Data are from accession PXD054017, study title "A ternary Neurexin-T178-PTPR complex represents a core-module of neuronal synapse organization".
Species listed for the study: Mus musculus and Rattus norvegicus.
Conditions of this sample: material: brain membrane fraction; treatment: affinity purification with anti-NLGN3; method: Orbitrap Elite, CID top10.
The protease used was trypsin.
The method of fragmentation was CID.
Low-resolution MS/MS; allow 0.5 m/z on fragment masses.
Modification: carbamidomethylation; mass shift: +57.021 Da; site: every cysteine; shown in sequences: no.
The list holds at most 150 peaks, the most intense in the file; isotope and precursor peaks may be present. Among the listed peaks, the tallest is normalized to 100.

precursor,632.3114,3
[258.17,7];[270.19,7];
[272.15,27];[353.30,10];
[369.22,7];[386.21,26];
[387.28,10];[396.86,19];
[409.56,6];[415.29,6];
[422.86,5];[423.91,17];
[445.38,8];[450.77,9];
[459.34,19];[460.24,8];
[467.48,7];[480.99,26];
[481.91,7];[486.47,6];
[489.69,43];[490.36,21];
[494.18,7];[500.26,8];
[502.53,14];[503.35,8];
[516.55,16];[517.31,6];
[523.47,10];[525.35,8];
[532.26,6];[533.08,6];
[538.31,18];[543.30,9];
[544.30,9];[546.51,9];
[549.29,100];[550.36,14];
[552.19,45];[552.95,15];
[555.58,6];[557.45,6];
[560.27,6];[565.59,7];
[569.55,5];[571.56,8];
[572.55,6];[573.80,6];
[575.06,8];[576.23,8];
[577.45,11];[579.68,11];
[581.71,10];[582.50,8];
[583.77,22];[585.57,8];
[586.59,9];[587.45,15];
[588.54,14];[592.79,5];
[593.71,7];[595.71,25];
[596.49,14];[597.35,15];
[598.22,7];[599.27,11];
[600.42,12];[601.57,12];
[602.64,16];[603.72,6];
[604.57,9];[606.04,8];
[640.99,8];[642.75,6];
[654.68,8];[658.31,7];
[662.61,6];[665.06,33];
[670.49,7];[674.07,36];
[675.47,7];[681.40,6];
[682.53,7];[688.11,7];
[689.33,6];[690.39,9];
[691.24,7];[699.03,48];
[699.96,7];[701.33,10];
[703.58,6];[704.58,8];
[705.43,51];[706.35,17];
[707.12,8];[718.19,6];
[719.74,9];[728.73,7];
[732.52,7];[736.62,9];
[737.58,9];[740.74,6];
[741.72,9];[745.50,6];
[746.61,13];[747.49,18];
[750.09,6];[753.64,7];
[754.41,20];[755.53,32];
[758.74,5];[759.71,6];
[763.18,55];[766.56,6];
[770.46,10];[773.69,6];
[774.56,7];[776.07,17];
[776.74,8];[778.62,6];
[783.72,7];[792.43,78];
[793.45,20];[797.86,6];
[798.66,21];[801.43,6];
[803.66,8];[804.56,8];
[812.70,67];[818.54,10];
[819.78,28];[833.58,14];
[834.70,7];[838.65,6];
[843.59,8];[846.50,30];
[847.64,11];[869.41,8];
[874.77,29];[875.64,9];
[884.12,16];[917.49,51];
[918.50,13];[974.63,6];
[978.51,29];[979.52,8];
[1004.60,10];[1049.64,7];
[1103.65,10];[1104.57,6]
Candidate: ANRFEEVAWSK(+27.99)YNPR
Match confidence: 90%
Other contenders: n/a
Mods: formylation on K11
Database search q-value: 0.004
Observed mass: 1893.912 Da
Order taken from the database: A1-V7, P14-R15
Fragment annotation: y2 272.15; y3 386.21; y4 549.29; y5 705.43; y6 792.43; y7 978.51; y7^2+ 489.69; y8 1049.64; y8^2+ 525.35; b7^2+ 423.91; b8 917.49; b8^2+ 459.34; b9 1103.65; b9^2+ 552.19; b10^2+ 595.71; b11^2+ 674.07; b12^2+ 755.53; b13^2+ 812.70; y3-17 369.22; y4-17 532.26; b11-18^2+ 665.06; b7 or y13-18^2+ 846.50; y4 iso1 550.36; y5 iso1 706.35; y6 iso1 793.45; b8 iso1 918.50; y7 iso1 979.52; b9 iso1 1104.57